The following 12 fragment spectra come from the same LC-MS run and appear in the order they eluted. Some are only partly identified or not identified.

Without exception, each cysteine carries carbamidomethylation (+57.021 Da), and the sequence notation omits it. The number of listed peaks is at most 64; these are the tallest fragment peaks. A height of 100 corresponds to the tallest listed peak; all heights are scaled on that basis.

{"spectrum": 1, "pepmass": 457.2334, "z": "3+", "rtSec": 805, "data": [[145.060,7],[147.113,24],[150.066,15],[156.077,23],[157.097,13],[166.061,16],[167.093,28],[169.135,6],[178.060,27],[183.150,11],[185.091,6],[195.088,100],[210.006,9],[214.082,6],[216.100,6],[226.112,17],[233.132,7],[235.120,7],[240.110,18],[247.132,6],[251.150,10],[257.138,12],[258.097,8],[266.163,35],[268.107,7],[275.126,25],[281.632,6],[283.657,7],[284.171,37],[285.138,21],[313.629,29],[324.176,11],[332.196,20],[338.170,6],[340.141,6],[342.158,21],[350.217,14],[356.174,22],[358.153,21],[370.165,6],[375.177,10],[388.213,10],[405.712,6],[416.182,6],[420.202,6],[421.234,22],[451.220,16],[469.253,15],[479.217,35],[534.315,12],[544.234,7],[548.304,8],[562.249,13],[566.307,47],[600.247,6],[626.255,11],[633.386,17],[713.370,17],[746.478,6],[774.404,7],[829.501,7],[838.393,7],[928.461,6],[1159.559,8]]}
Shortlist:
#1 LPSGSSQFPHGQK - 99%
Theoretical neutral mass: 1368.6786 Da
Error: -0.2 ppm
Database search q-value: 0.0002
Fragment assignments:
mz,ion
147.113,y1
332.196,y3
469.253,y4
566.307,y5
283.657,y5++
713.370,y6
928.461,y8
1159.559,y11
183.150,a2

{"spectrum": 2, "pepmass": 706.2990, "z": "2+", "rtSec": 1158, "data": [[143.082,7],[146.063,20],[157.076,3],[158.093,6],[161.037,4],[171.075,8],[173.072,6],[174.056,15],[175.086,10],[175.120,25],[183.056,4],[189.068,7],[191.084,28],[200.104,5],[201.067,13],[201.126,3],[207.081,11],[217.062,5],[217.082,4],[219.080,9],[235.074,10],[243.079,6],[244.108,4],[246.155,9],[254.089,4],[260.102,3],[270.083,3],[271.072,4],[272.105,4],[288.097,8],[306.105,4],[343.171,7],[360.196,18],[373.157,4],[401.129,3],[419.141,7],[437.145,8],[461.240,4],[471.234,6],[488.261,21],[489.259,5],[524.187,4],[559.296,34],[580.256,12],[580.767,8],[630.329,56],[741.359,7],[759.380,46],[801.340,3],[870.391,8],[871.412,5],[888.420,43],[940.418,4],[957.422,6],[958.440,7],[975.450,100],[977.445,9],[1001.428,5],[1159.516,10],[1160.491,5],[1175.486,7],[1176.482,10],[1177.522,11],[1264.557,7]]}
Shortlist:
#1 M[Oxidation]SW[Oxidation]SEEAAQNAR - 90%
Theoretical neutral mass: 1410.5834 Da
Error: +0.0 ppm
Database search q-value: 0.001
Fragment assignments:
mz,ion
175.120,y1
246.155,y2
360.196,y3
488.261,y4
559.296,y5
630.329,y6
759.380,y7
888.420,y8
975.450,y9
1177.522,y10
1264.557,y11
235.074,b2
437.145,b3
524.187,b4
158.093,y1-NH3
343.171,y3-NH3
471.234,y4-NH3
741.359,y7-H2O
870.391,y8-H2O
957.422,y9-H2O
958.440,y9-NH3
1159.516,y10-H2O
1160.491,y10-NH3
580.256,y10-H2O++
171.075,b2-CH4SO
217.062,b2-H2O
419.141,b3-H2O
207.081,a2
143.082,internal AA
200.104,internal AQ
217.082,internal SE

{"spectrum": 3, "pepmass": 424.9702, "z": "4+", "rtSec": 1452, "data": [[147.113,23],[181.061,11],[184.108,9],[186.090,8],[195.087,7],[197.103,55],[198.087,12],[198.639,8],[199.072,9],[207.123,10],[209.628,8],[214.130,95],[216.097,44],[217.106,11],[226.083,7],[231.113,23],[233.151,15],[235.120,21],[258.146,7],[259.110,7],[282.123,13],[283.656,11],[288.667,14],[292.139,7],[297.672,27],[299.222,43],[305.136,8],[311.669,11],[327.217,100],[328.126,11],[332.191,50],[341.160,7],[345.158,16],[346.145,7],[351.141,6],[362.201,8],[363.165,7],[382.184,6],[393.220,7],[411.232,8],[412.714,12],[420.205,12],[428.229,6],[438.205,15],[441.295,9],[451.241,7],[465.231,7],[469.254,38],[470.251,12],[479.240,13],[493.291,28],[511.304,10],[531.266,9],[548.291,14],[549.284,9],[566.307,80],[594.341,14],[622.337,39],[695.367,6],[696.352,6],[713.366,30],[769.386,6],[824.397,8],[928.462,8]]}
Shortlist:
#1 GRLPSE[Dehydrated]FSQFPHGQK - 60%
#2 GRLPS[Dehydrated]EFSQFPHGQK - 25%
Fragment assignments (top candidate):
mz,ion
147.113,y1
332.191,y3
469.254,y4
566.307,y5
283.656,y5++
713.366,y6
928.462,y8
214.130,b2
327.217,b3
511.304,b5
622.337,b6
311.669,b6++
769.386,b7
258.146,y2-NH3
451.241,y4-H2O
549.284,y5-NH3
696.352,y6-NH3
824.397,y7-NH3
412.714,y7-NH3++
197.103,b2-NH3
493.291,b5-H2O
420.205,b8-NH3++
299.222,a3
181.061,internal SE[Dehydrated]-H2O
195.087,internal HG
198.087,internal SQ-H2O
199.072,internal SE[Dehydrated]
207.123,internal PH-CO
216.097,internal SQ
231.113,internal E[Dehydrated]F-CO
235.120,internal PH
259.110,internal E[Dehydrated]F
292.139,internal PHG
345.158,internal FSQ-H2O
363.165,internal FSQ

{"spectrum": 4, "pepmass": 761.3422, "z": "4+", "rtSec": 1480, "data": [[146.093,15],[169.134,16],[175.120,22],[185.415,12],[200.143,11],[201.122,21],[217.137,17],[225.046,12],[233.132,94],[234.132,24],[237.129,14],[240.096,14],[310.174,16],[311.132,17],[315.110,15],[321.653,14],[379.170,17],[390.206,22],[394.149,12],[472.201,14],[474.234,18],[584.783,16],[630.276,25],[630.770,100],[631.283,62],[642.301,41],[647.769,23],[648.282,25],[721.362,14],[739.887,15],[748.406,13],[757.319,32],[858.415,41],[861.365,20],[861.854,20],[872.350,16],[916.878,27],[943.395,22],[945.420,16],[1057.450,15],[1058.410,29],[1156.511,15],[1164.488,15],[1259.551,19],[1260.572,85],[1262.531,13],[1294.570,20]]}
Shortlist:
#1 QQTESKGSFSIQYTYHVDAN[Deamidated]DHDQSR - 90%
Theoretical neutral mass: 3041.3387 Da
Error: +0.3 ppm
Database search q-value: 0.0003
Fragment assignments:
mz,ion
175.120,y1
390.206,y3
642.301,y5
321.653,y5++
757.319,y6
379.170,y6++
872.350,y7
943.395,y8
472.201,y8++
1058.410,y9
647.769,y11++
861.365,y14++
916.878,y15-NH3++
240.096,b2-NH3
1260.572,b22-H2O++

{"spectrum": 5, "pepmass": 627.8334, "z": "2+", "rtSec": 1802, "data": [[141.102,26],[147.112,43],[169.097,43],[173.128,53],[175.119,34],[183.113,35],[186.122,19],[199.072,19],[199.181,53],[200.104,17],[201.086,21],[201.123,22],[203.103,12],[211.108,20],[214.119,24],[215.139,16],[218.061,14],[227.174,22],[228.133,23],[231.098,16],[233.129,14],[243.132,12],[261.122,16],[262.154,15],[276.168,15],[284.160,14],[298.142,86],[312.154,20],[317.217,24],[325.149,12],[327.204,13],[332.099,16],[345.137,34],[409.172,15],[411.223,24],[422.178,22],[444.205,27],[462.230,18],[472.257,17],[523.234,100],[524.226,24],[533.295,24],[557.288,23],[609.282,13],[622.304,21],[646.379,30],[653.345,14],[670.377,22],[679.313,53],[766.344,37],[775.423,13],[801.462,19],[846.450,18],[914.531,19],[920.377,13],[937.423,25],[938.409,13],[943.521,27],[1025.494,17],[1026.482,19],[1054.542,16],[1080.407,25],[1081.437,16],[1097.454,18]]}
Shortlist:
#1 LSE[Dehydrated]PAELTDAVK - 85%
#2 another sequence or form - 15%
Theoretical neutral mass: 1253.6503 Da
Error: +1.5 ppm
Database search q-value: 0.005
Fragment assignments:
mz,ion
147.112,y1
317.217,y3
533.295,y5
646.379,y6
775.423,y7
846.450,y8
943.521,y9
472.257,y9++
1054.542,y10
201.123,b2
312.154,b3
609.282,b6
183.113,b2-H2O
462.230,b5-H2O
173.128,a2
284.160,a3
409.172,internal E[Dehydrated]PAE
411.223,internal PAEL

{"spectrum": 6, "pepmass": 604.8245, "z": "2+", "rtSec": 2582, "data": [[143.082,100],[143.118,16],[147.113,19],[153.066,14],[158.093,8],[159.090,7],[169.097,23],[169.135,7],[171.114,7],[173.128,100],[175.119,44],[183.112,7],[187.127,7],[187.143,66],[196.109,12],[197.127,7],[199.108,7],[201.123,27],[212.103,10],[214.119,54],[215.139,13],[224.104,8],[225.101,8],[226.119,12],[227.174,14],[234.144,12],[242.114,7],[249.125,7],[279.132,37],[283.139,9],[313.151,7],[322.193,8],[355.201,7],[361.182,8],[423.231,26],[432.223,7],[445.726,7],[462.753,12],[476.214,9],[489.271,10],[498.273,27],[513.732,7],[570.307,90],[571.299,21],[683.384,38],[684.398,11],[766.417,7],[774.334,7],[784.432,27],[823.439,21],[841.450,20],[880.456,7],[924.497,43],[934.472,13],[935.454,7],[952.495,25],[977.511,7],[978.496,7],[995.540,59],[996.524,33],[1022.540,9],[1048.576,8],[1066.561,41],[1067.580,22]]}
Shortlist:
#1 AAAAT[Dehydrated]GTIFTFR - 80%
#2 AAAATGT[Dehydrated]IFTFR - 10%
Fragment assignments (top candidate):
mz,ion
175.119,y1
322.193,y2
423.231,y3
570.307,y4
683.384,y5
784.432,y6
841.450,y7
924.497,y8
462.753,y8++
995.540,y9
498.273,y9++
1066.561,y10
143.082,b2
214.119,b3
158.093,y1-NH3
766.417,y6-H2O
823.439,y7-H2O
977.511,y9-H2O
978.496,y9-NH3
489.271,y9-H2O++
1048.576,y10-H2O
196.109,b3-H2O
187.143,internal TI-CO
212.103,internal AT[Dehydrated]G
215.139,internal TI
224.104,internal T[Dehydrated]GT-H2O
226.119,internal AAT[Dehydrated]
242.114,internal T[Dehydrated]GT
249.125,internal FT
283.139,internal AAT[Dehydrated]G
313.151,internal AT[Dehydrated]GT
355.201,internal T[Dehydrated]GTI

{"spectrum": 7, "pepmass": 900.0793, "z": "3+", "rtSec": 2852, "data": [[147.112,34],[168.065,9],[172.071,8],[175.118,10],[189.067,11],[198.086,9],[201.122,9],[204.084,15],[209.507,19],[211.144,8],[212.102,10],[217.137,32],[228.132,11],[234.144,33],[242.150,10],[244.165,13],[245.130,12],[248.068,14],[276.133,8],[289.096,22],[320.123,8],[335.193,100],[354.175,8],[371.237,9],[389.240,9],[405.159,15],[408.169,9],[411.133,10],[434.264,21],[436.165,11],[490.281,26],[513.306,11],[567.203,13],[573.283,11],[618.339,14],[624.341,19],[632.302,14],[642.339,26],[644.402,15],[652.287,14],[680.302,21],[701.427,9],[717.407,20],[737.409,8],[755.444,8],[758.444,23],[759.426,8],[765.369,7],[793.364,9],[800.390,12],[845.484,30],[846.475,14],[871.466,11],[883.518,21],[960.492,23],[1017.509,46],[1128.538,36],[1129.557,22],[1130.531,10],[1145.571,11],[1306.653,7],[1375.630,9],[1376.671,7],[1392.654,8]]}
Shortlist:
#1 MICAGFLQGNVDSCQGDSGGPLVTSK - 99%
Theoretical neutral mass: 2697.2197 Da
Error: -1.3 ppm
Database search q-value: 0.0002
Fragment assignments:
mz,ion
147.112,y1
234.144,y2
335.193,y3
434.264,y4
644.402,y6
701.427,y7
758.444,y8
845.484,y9
960.492,y10
1017.509,y11
1145.571,y12
573.283,y12++
1392.654,y14
245.130,b2
405.159,b3
680.302,b6
793.364,b7
1128.538,y12-NH3
1375.630,b13-H2O
217.137,a2
652.287,a6
172.071,internal GN
201.122,internal VT
211.144,internal PL
212.102,internal GGP
242.150,internal LQ
248.068,internal SC
276.133,internal AGF
289.096,internal CQ
436.165,internal CAGF

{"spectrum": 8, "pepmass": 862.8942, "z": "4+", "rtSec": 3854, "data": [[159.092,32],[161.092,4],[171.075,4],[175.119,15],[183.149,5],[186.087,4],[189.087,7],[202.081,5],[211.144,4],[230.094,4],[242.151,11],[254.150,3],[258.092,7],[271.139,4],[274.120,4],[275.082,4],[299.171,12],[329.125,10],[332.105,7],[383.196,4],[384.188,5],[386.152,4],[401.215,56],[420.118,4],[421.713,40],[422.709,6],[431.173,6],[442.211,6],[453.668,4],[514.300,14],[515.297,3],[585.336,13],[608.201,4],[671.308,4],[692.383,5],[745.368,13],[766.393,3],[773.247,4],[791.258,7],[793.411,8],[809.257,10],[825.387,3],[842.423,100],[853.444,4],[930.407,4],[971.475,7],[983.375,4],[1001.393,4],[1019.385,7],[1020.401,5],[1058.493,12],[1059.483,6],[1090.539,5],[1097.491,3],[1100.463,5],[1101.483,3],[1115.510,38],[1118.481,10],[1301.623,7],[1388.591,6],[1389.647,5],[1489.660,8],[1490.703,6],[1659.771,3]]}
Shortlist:
#1 STCSGDSGGPLVCNGVLQGITSWGSEPCALPER - 90%
Theoretical neutral mass: 3447.5493 Da
Error: -0.5 ppm
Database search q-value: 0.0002
Fragment assignments:
mz,ion
175.119,y1
401.215,y3
514.300,y4
585.336,y5
745.368,y6
842.423,y7
421.713,y7++
971.475,y8
1058.493,y9
1115.510,y10
1489.660,y13
1659.771,y15
189.087,b2
608.201,b6
1118.481,b12
384.188,y3-NH3
825.387,y7-NH3
1097.491,y10-H2O
171.075,b2-H2O
791.258,b9-H2O
1001.393,b11-H2O
1100.463,b12-H2O
161.092,a2
183.149,internal PL-CO
186.087,internal QG
202.081,internal SGG
211.144,internal PL
230.094,internal PC-CO
242.151,internal LQ
258.092,internal PC
271.139,internal NGV
274.120,internal SW
275.082,internal CN
299.171,internal LQG
332.105,internal CNG
420.118,internal CSGD
431.173,internal VCNG
442.211,internal PCAL
159.092,imm(W)

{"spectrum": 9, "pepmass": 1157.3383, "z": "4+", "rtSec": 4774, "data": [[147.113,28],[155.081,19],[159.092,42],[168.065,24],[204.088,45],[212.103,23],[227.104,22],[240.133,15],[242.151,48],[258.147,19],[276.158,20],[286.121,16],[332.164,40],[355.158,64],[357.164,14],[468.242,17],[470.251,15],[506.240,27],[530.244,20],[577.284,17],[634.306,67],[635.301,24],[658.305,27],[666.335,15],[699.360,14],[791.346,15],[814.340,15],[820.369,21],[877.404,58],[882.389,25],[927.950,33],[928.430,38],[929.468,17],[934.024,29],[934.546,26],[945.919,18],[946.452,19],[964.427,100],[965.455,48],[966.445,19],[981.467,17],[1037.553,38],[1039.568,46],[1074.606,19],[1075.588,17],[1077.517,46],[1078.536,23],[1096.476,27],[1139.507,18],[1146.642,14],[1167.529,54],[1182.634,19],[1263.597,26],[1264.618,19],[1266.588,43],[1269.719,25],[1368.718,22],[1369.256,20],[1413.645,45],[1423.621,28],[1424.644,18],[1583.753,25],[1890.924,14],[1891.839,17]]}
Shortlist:
#1 LQKPLTFNDLVKPVCLPNPGMMLQPEQLCWISGWGATEEK via the M+1 peak - 70%
#2 LQKPLTFNDLVKPVCLPN[Deamidated]PGMMLQPEQLCWISGWGATEEK - 15%
#3 LQKPLTFNDLVKPVCLPNPGMMLQ[Deamidated]PEQLCWISGWGATEEK - 5%
#4 another sequence or form - 10%
Fragment assignments (top candidate):
mz,ion
147.113,y1
276.158,y2
506.240,y4
577.284,y5
634.306,y6
820.369,y7
877.404,y8
964.427,y9
1077.517,y10
1263.597,y11
1423.621,y12
1266.588,y33+++
242.151,b2
1269.719,b11
934.024,b16++
1039.568,b18++
258.147,y2-H2O
1890.924,y33-NH3++
286.121,internal PGM
355.158,internal QPE
468.242,internal LQPE
530.244,internal PGMML
658.305,internal PGMMLQ
159.092,imm(W)

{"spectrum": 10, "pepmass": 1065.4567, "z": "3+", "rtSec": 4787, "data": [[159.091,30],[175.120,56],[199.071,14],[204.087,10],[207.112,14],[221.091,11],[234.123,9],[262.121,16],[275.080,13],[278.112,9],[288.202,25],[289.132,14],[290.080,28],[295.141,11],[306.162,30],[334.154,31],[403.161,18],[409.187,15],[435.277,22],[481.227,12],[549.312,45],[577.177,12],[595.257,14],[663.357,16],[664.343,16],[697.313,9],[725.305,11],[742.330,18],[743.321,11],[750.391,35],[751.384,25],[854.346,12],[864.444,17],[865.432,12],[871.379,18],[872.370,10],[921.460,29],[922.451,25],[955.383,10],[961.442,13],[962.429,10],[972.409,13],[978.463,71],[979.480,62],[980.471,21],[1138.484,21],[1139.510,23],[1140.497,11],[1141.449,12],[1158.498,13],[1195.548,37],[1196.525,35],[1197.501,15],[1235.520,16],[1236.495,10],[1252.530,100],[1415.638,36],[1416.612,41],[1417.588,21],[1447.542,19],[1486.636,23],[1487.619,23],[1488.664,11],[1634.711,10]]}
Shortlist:
#1 WFFNFETGECELFAYGGCGGNSNNFLR via the M+1 peak - 98%
Theoretical neutral mass: 3192.3494 Da
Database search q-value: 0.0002
Fragment assignments:
mz,ion
175.120,y1
288.202,y2
435.277,y3
549.312,y4
663.357,y5
750.391,y6
864.444,y7
921.460,y8
978.463,y9
1138.484,y10
1195.548,y11
1252.530,y12
1415.638,y13
1486.636,y14
334.154,b2
481.227,b3
595.257,b4
742.330,b5
871.379,b6
972.409,b7
1158.498,b9
1447.542,b11
961.442,y9-NH3
1235.520,y12-NH3
725.305,b5-NH3
854.346,b6-NH3
955.383,b7-NH3
1140.497,b9-H2O
1141.449,b9-NH3
306.162,a2
221.091,internal YG
275.080,internal GGC
278.112,internal YGG
290.080,internal EC
295.141,internal FF
403.161,internal CEL
409.187,internal FFN
159.091,imm(W)

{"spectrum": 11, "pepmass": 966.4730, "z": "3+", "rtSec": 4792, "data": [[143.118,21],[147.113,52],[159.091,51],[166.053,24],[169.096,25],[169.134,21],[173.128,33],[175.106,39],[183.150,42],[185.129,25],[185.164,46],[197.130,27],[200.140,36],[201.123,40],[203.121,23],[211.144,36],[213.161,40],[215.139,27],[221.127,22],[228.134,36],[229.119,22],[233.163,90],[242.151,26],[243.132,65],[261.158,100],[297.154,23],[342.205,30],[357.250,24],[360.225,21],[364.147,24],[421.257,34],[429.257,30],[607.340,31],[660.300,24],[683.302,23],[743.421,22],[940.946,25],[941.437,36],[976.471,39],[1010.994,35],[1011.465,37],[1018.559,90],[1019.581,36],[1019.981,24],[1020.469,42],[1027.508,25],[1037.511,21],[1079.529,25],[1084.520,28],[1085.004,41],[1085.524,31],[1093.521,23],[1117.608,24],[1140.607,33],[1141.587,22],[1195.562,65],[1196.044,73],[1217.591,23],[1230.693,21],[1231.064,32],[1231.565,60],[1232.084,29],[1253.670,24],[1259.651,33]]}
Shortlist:
#1 IFVSVTNEHLIDMDHEASFFGAFLVG via the M+2 peak - 90%
Theoretical neutral mass: 2894.3949 Da
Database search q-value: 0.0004
Fragment assignments:
mz,ion
175.106,y2
261.158,b2
360.225,b3
1027.508,b9
1140.607,b10
1253.670,b11
940.946,b16++
976.471,b17++
1019.981,b18++
1093.521,b19++
1195.562,b21++
1231.064,b22++
429.257,b4-H2O
743.421,b7-H2O
1010.994,b18-H2O++
1011.465,b18-NH3++
1084.520,b19-H2O++
1085.004,b19-NH3++
233.163,a2
1231.565,b22++ isotope

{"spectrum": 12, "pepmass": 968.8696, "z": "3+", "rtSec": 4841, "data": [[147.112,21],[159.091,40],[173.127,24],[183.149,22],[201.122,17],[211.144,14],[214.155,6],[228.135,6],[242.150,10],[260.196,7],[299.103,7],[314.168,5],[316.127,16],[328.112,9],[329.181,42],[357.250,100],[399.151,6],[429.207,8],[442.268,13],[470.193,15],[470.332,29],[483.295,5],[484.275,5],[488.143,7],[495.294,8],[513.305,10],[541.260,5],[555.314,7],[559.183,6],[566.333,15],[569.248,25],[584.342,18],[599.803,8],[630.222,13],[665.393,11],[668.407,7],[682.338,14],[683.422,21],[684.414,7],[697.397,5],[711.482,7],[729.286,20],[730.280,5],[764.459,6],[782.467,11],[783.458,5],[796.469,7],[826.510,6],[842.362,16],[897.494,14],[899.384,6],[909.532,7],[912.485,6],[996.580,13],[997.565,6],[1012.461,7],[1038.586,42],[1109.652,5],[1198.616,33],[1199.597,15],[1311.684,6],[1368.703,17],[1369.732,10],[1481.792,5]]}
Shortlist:
#1 TVGAALDILCPSGPIKSLYPLTFIQ[Deamidated]VK via the M+2 peak - 25%
#2 another sequence or form - 75%
Fragment assignments:
mz,ion
147.112,y1
555.314,y9++
201.122,b2
329.181,b4
513.305,b6
1198.616,b12
897.494,b18++
495.294,b6-H2O
1369.732,b26-H2O++
173.127,a2
228.135,internal VGA

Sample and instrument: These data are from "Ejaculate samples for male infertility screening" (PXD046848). Organism(s): Homo sapiens. Protease used: trypsin. Recorded on Q Exactive HF.